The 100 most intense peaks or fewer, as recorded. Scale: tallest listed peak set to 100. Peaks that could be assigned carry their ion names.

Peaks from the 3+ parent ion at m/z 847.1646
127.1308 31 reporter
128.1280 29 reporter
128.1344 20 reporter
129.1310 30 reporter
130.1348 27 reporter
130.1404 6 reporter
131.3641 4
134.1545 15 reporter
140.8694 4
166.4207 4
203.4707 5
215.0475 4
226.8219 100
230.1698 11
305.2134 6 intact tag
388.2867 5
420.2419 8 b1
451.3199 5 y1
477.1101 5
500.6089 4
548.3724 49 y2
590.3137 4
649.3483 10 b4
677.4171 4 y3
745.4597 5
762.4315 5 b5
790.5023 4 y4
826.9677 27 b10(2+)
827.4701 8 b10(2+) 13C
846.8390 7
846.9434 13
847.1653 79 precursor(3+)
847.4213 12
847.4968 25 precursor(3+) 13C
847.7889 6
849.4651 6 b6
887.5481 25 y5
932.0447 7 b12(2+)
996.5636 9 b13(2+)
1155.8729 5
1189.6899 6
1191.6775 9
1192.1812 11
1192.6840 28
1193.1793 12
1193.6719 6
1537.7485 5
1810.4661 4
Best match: (tmtpro)-N(deam)GTAISLEEK(tmtpro)PLEPK(tmtpro) (confident, 99%)
Modified residues: a TMTpro tag on the N-terminus, deamidation on N1, a TMTpro tag on K10 and a TMTpro tag on K15 | Precursor mass error: -0.3 ppm | Intensity explained: 61% | Bond coverage: 9 of 14 | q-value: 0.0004 | Neutral mass: 2538.472 Da | Order taken from the database: G2-A4, L7-K10

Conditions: Proteins were proteolysed with trypsin. Run on Orbitrap Fusion Lumos.